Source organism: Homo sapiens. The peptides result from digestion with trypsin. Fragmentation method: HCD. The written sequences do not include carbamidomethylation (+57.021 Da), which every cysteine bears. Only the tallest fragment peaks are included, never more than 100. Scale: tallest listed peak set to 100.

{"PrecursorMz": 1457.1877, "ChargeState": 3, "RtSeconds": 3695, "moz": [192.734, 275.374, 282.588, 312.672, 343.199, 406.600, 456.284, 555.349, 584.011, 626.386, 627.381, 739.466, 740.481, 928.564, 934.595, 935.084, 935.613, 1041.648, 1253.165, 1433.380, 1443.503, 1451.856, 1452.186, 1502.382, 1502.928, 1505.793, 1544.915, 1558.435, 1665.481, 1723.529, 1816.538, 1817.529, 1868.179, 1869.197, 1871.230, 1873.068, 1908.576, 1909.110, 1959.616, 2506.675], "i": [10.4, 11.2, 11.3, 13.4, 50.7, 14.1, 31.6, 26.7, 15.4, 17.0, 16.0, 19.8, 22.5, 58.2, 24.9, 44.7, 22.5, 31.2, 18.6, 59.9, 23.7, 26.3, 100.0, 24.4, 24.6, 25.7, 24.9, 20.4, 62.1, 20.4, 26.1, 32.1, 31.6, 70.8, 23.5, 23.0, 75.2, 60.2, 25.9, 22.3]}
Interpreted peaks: b3 at 343.20; b4 at 456.28; b5 at 555.35; b6 at 626.39; b7 at 739.47; y6 at 740.48; y8 at 928.56; y16++ at 934.60; y9 at 1041.65; b14 at 1505.79; y28++ at 1558.44; y30++ at 1665.48; y16 at 1868.18
Candidates, best first:
1) TLQLVALDADTINHPAQLSKTSLAPIIVYIKITSPKVLQR, 0.90
PTMs: none
Elemental formula: C199H338N52O57
Calculated mass: 4368.5148 Da
Precursor error: +6.0 ppm
Share of listed intensity explained: 33%
Protein match: Voltage-dependent L-type calcium channel subunit beta-1 (CACNB1, Q02641)
Order not fixed by the main ion series: T1-Q3, D8-D10, T11-I12, N13-H14, P15-A24, P25-K31, T33-S34, P35-R40